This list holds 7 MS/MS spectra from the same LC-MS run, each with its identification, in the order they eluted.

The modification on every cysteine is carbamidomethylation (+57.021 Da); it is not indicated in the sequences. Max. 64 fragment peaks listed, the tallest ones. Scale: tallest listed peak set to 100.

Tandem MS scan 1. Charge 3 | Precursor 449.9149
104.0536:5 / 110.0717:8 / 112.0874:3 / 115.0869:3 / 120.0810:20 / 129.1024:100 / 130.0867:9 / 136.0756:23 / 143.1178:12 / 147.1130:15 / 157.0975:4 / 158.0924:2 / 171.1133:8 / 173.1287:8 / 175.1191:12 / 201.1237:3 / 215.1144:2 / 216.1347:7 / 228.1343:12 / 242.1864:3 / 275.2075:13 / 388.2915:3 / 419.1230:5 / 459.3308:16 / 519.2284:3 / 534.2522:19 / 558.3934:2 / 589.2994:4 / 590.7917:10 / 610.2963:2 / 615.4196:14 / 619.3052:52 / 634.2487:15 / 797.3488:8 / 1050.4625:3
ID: SKMDGDVGVALKK
P(correct): 99%
What each peak is:
104.0536:5 = imm M / 110.0717:8 = ? / 112.0874:3 = ? / 115.0869:3 = ? / 120.0810:20 = ? / 129.1024:100 = y1-18 / 130.0867:9 = y1-17 / 136.0756:23 = ? / 143.1178:12 = ? / 147.1130:15 = y1 / 157.0975:4 = ? / 158.0924:2 = ? / 171.1133:8 = ? / 173.1287:8 = ? / 175.1191:12 = ? / 201.1237:3 = ? / 215.1144:2 = ? / 216.1347:7 = b2 / 228.1343:12 = internal GVA / 242.1864:3 = ? / 275.2075:13 = y2 / 388.2915:3 = y3 / 419.1230:5 = internal MDGD / 459.3308:16 = y4 / 519.2284:3 = b5 / 534.2522:19 = ? / 558.3934:2 = y5 / 589.2994:4 = ? / 590.7917:10 = ? / 610.2963:2 = ? / 615.4196:14 = y6 / 619.3052:52 = ? / 634.2487:15 = b6 / 797.3488:8 = ? / 1050.4625:3 = ?

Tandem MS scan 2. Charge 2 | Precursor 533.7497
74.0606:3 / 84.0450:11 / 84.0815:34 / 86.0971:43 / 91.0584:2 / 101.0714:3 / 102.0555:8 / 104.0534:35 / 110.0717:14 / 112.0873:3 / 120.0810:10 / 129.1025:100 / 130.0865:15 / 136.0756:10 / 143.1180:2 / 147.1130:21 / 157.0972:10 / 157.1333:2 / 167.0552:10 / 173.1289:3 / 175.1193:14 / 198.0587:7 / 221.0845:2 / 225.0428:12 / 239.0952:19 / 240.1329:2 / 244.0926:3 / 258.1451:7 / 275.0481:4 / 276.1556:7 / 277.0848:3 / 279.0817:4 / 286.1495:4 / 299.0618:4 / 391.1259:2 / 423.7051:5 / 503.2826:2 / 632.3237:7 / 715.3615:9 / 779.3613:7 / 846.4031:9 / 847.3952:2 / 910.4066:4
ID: GVMM[Oxidation]ENIEK
P(correct): 98%
What each peak is:
74.0606:3 = ? / 84.0450:11 = imm E-18 / 84.0815:34 = imm K-17 / 86.0971:43 = imm L/I / 91.0584:2 = ? / 101.0714:3 = ? / 102.0555:8 = imm E / 104.0534:35 = imm M / 110.0717:14 = ? / 112.0873:3 = ? / 120.0810:10 = ? / 129.1025:100 = a2 / 130.0865:15 = y1-17 / 136.0756:10 = ? / 143.1180:2 = ? / 147.1130:21 = y1 / 157.0972:10 = b2 / 157.1333:2 = ? / 167.0552:10 = ? / 173.1289:3 = ? / 175.1193:14 = ? / 198.0587:7 = ? / 221.0845:2 = ? / 225.0428:12 = ? / 239.0952:19 = ? / 240.1329:2 = ? / 244.0926:3 = internal EN / 258.1451:7 = y2-18 / 275.0481:4 = ? / 276.1556:7 = y2 / 277.0848:3 = internal M[Oxidation]E / 279.0817:4 = internal MM[Oxidation] / 286.1495:4 = ? / 299.0618:4 = ? / 391.1259:2 = internal M[Oxidation]EN / 423.7051:5 = ? / 503.2826:2 = y4 / 632.3237:7 = y5 / 715.3615:9 = y6-64 / 779.3613:7 = y6 / 846.4031:9 = y7-64 / 847.3952:2 = ? / 910.4066:4 = y7

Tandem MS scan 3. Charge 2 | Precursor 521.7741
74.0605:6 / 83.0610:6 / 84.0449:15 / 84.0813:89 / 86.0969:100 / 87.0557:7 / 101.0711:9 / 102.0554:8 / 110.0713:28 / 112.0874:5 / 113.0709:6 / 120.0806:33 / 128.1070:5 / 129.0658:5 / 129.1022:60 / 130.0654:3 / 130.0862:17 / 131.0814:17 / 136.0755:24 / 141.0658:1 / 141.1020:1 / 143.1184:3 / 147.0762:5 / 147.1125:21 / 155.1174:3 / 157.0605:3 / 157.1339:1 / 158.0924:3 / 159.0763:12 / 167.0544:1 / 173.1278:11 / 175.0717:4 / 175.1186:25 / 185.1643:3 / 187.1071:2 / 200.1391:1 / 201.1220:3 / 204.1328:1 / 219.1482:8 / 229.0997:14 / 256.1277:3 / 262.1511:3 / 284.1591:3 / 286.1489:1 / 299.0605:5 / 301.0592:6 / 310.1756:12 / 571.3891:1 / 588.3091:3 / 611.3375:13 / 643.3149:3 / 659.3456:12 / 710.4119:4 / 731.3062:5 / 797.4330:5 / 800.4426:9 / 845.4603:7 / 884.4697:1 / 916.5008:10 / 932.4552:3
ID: ASSSVSTLYK
P(correct): 99%
What each peak is:
74.0605:6 = imm T / 83.0610:6 = ? / 84.0449:15 = ? / 84.0813:89 = imm K-17 / 86.0969:100 = imm L/I / 87.0557:7 = ? / 101.0711:9 = ? / 102.0554:8 = ? / 110.0713:28 = ? / 112.0874:5 = ? / 113.0709:6 = ? / 120.0806:33 = ? / 128.1070:5 = ? / 129.0658:5 = ? / 129.1022:60 = y1-18 / 130.0654:3 = ? / 130.0862:17 = y1-17 / 131.0814:17 = a2 / 136.0755:24 = imm Y / 141.0658:1 = b2-18 / 141.1020:1 = ? / 143.1184:3 = ? / 147.0762:5 = ? / 147.1125:21 = y1 / 155.1174:3 = ? / 157.0605:3 = ? / 157.1339:1 = ? / 158.0924:3 = ? / 159.0763:12 = b2 / 167.0544:1 = ? / 173.1278:11 = ? / 175.0717:4 = ? / 175.1186:25 = ? / 185.1643:3 = ? / 187.1071:2 = ? / 200.1391:1 = ? / 201.1220:3 = ? / 204.1328:1 = ? / 219.1482:8 = ? / 229.0997:14 = ? / 256.1277:3 = ? / 262.1511:3 = ? / 284.1591:3 = ? / 286.1489:1 = ? / 299.0605:5 = ? / 301.0592:6 = ? / 310.1756:12 = y2 / 571.3891:1 = ? / 588.3091:3 = ? / 611.3375:13 = y5 / 643.3149:3 = ? / 659.3456:12 = ? / 710.4119:4 = y6 / 731.3062:5 = ? / 797.4330:5 = y7 / 800.4426:9 = ? / 845.4603:7 = ? / 884.4697:1 = y8 / 916.5008:10 = ? / 932.4552:3 = ?

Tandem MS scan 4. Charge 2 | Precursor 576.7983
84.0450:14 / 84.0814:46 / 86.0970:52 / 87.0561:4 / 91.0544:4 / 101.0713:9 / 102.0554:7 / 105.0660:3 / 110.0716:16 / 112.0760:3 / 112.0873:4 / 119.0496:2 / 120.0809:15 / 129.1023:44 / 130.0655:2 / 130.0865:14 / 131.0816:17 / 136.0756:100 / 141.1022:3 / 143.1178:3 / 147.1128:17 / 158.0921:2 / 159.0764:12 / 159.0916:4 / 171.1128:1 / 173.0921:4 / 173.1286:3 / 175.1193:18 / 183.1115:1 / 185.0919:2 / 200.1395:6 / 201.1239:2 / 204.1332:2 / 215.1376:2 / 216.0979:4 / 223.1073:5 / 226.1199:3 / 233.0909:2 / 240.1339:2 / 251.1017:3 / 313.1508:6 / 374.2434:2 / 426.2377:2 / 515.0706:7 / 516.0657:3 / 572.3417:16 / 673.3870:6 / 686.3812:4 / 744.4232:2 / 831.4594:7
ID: SAYSATPTNLK
P(correct): 99%
What each peak is:
84.0450:14 = ? / 84.0814:46 = imm K-17 / 86.0970:52 = imm L/I / 87.0561:4 = imm N / 91.0544:4 = ? / 101.0713:9 = ? / 102.0554:7 = ? / 105.0660:3 = ? / 110.0716:16 = ? / 112.0760:3 = ? / 112.0873:4 = ? / 119.0496:2 = ? / 120.0809:15 = ? / 129.1023:44 = y1-18 / 130.0655:2 = ? / 130.0865:14 = y1-17 / 131.0816:17 = a2 / 136.0756:100 = imm Y / 141.1022:3 = ? / 143.1178:3 = ? / 147.1128:17 = y1 / 158.0921:2 = ? / 159.0764:12 = b2 / 159.0916:4 = ? / 171.1128:1 = ? / 173.0921:4 = internal AT / 173.1286:3 = ? / 175.1193:18 = ? / 183.1115:1 = ? / 185.0919:2 = ? / 200.1395:6 = ? / 201.1239:2 = ? / 204.1332:2 = ? / 215.1376:2 = ? / 216.0979:4 = internal TN / 223.1073:5 = internal YS-28 / 226.1199:3 = ? / 233.0909:2 = internal YS-18 / 240.1339:2 = ? / 251.1017:3 = internal YS / 313.1508:6 = internal PTN / 374.2434:2 = y3 / 426.2377:2 = internal PTNL / 515.0706:7 = ? / 516.0657:3 = ? / 572.3417:16 = y5 / 673.3870:6 = y6 / 686.3812:4 = ? / 744.4232:2 = y7 / 831.4594:7 = y8

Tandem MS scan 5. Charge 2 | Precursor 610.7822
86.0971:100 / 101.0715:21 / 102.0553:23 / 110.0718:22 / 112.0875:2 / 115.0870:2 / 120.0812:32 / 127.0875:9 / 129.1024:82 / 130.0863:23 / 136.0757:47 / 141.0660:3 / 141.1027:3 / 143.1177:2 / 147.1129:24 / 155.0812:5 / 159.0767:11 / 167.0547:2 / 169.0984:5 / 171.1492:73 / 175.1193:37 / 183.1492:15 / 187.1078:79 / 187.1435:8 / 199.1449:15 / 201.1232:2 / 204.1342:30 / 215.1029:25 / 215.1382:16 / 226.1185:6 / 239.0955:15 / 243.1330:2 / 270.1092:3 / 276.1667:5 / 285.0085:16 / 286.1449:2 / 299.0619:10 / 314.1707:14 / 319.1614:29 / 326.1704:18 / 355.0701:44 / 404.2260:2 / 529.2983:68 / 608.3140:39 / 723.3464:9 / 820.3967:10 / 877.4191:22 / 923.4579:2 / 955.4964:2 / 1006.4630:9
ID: DVEGPDGFQTR
P(correct): 99%
What each peak is:
86.0971:100 = ? / 101.0715:21 = imm Q / 102.0553:23 = imm E / 110.0718:22 = ? / 112.0875:2 = imm R-17 / 115.0870:2 = ? / 120.0812:32 = imm F / 127.0875:9 = ? / 129.1024:82 = ? / 130.0863:23 = ? / 136.0757:47 = ? / 141.0660:3 = ? / 141.1027:3 = ? / 143.1177:2 = ? / 147.1129:24 = ? / 155.0812:5 = ? / 159.0767:11 = ? / 167.0547:2 = ? / 169.0984:5 = ? / 171.1492:73 = ? / 175.1193:37 = y1 / 183.1492:15 = ? / 187.1078:79 = a2 / 187.1435:8 = ? / 199.1449:15 = ? / 201.1232:2 = ? / 204.1342:30 = ? / 215.1029:25 = b2 / 215.1382:16 = ? / 226.1185:6 = ? / 239.0955:15 = ? / 243.1330:2 = ? / 270.1092:3 = internal GPD / 276.1667:5 = y2 / 285.0085:16 = ? / 286.1449:2 = ? / 299.0619:10 = ? / 314.1707:14 = ? / 319.1614:29 = ? / 326.1704:18 = ? / 355.0701:44 = ? / 404.2260:2 = y3 / 529.2983:68 = ? / 608.3140:39 = y5 / 723.3464:9 = y6 / 820.3967:10 = y7 / 877.4191:22 = y8 / 923.4579:2 = ? / 955.4964:2 = ? / 1006.4630:9 = y9

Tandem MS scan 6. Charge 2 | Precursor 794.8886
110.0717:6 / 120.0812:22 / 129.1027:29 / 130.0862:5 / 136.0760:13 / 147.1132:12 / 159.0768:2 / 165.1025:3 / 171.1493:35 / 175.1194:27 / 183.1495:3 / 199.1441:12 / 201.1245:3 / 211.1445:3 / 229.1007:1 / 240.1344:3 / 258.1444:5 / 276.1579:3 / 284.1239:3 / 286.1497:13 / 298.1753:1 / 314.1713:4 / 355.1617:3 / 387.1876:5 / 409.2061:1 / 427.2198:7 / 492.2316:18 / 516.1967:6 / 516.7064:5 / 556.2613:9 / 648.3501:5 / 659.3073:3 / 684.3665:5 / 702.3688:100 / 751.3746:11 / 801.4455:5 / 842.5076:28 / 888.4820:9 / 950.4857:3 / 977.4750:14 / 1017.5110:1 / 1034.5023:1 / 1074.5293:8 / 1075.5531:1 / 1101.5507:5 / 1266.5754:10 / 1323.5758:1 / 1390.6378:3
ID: VVDSNGESVPLSEEK
P(correct): 99%
What each peak is:
110.0717:6 = ? / 120.0812:22 = ? / 129.1027:29 = y1-18 / 130.0862:5 = y1-17 / 136.0760:13 = ? / 147.1132:12 = y1 / 159.0768:2 = ? / 165.1025:3 = ? / 171.1493:35 = a2 / 175.1194:27 = ? / 183.1495:3 = internal PL-28 / 199.1441:12 = b2 / 201.1245:3 = internal LS / 211.1445:3 = internal PL / 229.1007:1 = ? / 240.1344:3 = ? / 258.1444:5 = y2-18 / 276.1579:3 = y2 / 284.1239:3 = ? / 286.1497:13 = ? / 298.1753:1 = internal PLS / 314.1713:4 = b3 / 355.1617:3 = ? / 387.1876:5 = y3-18 / 409.2061:1 = ? / 427.2198:7 = internal PLSE / 492.2316:18 = y4 / 516.1967:6 = ? / 516.7064:5 = ? / 556.2613:9 = internal PLSEE / 648.3501:5 = ? / 659.3073:3 = ? / 684.3665:5 = y6-18 / 702.3688:100 = y6 / 751.3746:11 = ? / 801.4455:5 = y7 / 842.5076:28 = ? / 888.4820:9 = y8 / 950.4857:3 = ? / 977.4750:14 = ? / 1017.5110:1 = y9 / 1034.5023:1 = ? / 1074.5293:8 = y10 / 1075.5531:1 = ? / 1101.5507:5 = ? / 1266.5754:10 = ? / 1323.5758:1 = ? / 1390.6378:3 = y13

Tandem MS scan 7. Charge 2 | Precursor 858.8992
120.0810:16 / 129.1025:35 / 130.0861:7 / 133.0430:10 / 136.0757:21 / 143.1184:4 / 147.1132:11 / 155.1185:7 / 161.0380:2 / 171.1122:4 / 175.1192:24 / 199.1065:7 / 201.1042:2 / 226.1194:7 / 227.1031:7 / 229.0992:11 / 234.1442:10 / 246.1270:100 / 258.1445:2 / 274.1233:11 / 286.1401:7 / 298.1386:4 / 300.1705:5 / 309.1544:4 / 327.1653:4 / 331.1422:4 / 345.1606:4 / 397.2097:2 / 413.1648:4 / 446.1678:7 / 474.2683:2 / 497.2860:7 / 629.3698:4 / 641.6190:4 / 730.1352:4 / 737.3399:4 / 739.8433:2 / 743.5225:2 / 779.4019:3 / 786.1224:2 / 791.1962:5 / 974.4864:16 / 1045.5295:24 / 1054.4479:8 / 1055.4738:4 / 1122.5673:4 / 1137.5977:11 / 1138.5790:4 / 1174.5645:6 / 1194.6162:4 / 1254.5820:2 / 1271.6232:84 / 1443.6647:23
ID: CIGDPEADTENQVLR
P(correct): 99%
What each peak is:
120.0810:16 = ? / 129.1025:35 = ? / 130.0861:7 = ? / 133.0430:10 = a1 / 136.0757:21 = ? / 143.1184:4 = internal IG-28 / 147.1132:11 = ? / 155.1185:7 = ? / 161.0380:2 = ? / 171.1122:4 = internal IG / 175.1192:24 = y1 / 199.1065:7 = internal PE-28 / 201.1042:2 = ? / 226.1194:7 = ? / 227.1031:7 = internal PE / 229.0992:11 = ? / 234.1442:10 = ? / 246.1270:100 = a2 / 258.1445:2 = ? / 274.1233:11 = b2 / 286.1401:7 = internal IGD / 298.1386:4 = internal PEA / 300.1705:5 = ? / 309.1544:4 = ? / 327.1653:4 = ? / 331.1422:4 = b3 / 345.1606:4 = ? / 397.2097:2 = ? / 413.1648:4 = internal DPEA / 446.1678:7 = b4 / 474.2683:2 = ? / 497.2860:7 = ? / 629.3698:4 = y5 / 641.6190:4 = ? / 730.1352:4 = ? / 737.3399:4 = ? / 739.8433:2 = ? / 743.5225:2 = ? / 779.4019:3 = ? / 786.1224:2 = ? / 791.1962:5 = ? / 974.4864:16 = y8 / 1045.5295:24 = y9 / 1054.4479:8 = ? / 1055.4738:4 = ? / 1122.5673:4 = ? / 1137.5977:11 = ? / 1138.5790:4 = ? / 1174.5645:6 = y10 / 1194.6162:4 = ? / 1254.5820:2 = y11-17 / 1271.6232:84 = y11 / 1443.6647:23 = y13

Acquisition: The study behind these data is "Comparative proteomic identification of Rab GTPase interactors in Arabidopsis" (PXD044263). The specimen is from Arabidopsis thaliana. Liquid-grown seedling roots treated with NAA; DTSSP crosslinking, microsome solubilisation in CHAPS, anti-GFP magnetic bead co-IP; short SDS-PAGE, in-gel trypsin digestion; C18 nanoLC 60 min gradient, Q Exactive HF, top-12 HCD. Recorded for this sample: strain: Col-0; material: roots; treatment: naphthyl acetic acid; dose: 5 µM; time: 3 days after treatment (17 days growth); medium: 0.3x Murashige and Skoog, 1% sucrose, liquid; extract: anti-GFP co-immunoprecipitation of crosslinked microsomes. The protease used was trypsin.